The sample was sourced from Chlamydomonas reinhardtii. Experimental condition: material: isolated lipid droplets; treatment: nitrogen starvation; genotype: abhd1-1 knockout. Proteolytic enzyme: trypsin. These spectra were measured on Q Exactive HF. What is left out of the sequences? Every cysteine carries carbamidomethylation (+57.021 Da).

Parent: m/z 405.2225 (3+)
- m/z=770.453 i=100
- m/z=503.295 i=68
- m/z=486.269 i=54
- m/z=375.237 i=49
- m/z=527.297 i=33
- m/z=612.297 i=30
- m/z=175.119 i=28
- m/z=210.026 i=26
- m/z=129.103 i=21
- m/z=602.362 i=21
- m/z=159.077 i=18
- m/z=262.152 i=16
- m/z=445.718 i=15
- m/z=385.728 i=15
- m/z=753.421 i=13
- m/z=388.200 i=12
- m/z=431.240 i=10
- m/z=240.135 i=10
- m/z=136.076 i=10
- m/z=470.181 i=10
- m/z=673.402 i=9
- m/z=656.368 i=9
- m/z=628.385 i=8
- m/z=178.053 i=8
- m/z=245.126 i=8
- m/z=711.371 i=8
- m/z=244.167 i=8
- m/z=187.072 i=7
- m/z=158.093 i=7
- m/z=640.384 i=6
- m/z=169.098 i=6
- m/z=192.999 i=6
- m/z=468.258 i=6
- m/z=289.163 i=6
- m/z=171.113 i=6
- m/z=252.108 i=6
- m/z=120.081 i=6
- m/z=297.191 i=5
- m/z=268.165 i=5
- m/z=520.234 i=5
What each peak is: {"175.12": "y(1) +R", "262.15": "y(2) +S", "375.24": "y(3) +L", "503.30": "y(4) +Q", "602.36": "y(5) +V", "673.40": "y(6) +A", "770.45": "y(7) +P", "385.73": "y(7)++", "187.07": "b(2) +DA", "612.30": "b(6)", "711.37": "b(7) +V", "158.09": "y(1)-NH3", "245.13": "y(2)-NH3", "486.27": "y(4)-NH3", "656.37": "y(6)-NH3", "753.42": "y(7)-NH3", "159.08": "a(2)", "169.10": "internal-PA", "171.11": "internal-AV", "268.17": "internal-PAV", "297.19": "internal-KPA"}
Putative peptide: DAEKPAVQLSR, confident, 99%
Modified residues: none
Molecular formula: C51H88N16O18
Monoisotopic mass: 1212.6463 Da
Intensity explained: 69%
Protein match: HIG1 domain-containing protein (CHLRE_02g112650v5, A0A2K3E357)
Precursor neutral mass: 1212.646 Da
Order not shown by the fragments: D1-A2, E3-K4